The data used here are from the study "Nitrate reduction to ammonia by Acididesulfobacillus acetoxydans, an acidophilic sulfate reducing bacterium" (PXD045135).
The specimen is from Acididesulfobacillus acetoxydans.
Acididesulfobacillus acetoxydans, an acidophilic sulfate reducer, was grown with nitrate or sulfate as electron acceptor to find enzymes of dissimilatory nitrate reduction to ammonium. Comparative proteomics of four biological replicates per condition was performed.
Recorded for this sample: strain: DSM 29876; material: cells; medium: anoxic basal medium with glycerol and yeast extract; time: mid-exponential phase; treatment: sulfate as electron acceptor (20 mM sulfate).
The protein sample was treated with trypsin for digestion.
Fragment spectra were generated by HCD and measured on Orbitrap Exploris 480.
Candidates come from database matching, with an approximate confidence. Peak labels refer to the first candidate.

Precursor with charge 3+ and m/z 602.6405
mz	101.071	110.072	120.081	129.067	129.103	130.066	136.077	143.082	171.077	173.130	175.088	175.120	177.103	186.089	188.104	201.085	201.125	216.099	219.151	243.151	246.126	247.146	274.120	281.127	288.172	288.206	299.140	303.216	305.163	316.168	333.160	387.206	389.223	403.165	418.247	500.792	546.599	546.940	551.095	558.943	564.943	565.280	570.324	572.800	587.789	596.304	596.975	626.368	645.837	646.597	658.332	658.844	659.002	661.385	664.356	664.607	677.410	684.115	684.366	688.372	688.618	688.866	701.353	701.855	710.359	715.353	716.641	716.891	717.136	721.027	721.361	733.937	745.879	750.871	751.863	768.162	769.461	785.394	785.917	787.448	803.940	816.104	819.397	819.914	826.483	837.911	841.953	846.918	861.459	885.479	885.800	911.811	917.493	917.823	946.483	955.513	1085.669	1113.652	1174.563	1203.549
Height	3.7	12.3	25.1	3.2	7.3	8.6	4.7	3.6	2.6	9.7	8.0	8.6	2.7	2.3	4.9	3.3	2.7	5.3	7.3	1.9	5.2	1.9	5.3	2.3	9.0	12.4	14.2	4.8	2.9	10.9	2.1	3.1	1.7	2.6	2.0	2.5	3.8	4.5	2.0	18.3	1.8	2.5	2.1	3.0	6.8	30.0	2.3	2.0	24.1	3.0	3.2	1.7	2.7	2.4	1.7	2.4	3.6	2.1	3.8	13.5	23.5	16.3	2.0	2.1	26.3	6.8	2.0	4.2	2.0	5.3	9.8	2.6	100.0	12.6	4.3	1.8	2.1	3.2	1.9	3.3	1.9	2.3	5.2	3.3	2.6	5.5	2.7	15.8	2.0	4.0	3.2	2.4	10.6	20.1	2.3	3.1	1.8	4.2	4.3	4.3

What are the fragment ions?
745.879 (y13²⁺); 596.304 (y10²⁺); 710.359 (y12²⁺); 120.081 (Imm-F); 645.837 (y11²⁺); 846.918 (y14²⁺); 288.206 (y2); 316.168 (b2); 288.172 (a2); 175.120 (y1); 587.789 (y10-NH3²⁺); 837.911 (y14-H2O²⁺); 274.120 (internal-W[Oxidation]A); 246.126 (internal-W[Oxidation]A-CO); 387.206 (b3); 403.165 (internal-W[Oxidation]AE); 565.280 (y14³⁺ M+1); 946.483 (y8-NH3); 701.855 (y12-H2O²⁺ M+1); 701.353 (y12-H2O²⁺); 564.943 (y14³⁺); 389.223 (y6²⁺)

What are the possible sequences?
IW[Oxidation]AEVPMGERFGELR, probable, 90%